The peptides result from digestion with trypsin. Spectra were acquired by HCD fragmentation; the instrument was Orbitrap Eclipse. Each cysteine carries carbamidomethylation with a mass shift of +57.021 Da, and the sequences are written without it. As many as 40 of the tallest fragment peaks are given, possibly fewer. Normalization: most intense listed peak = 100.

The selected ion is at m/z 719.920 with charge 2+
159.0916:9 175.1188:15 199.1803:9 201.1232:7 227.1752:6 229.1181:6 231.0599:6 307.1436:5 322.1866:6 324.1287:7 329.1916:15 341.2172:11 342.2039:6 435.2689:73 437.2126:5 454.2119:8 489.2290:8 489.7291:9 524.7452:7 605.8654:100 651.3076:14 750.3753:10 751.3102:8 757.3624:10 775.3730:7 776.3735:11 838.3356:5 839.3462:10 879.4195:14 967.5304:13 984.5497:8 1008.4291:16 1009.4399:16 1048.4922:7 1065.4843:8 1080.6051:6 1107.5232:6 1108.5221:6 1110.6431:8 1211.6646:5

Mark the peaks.
- 175.1188: y1
- 199.1803: IL-CO internal
- 201.1232: a2
- 227.1752: IL internal
- 229.1181: b2
- 329.1916: y3
- 342.2039: b3
- 435.2689: y8 2+
- 605.8654: y11 2+
- 967.5304: y9-NH3
- 984.5497: y9
- 1080.6051: y10-NH3
- 1110.6431: b10

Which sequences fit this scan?
IDILDSALLRPGR [99%]
Looks chimeric with: DAHLPPGSMAAVGLSWEECK, 3+, precursor 719.00. Ions: y2 307.1436, b3 324.1287, b4 437.2126, y5 751.3102, b8 775.3730, y6 838.3356, b11 1048.4922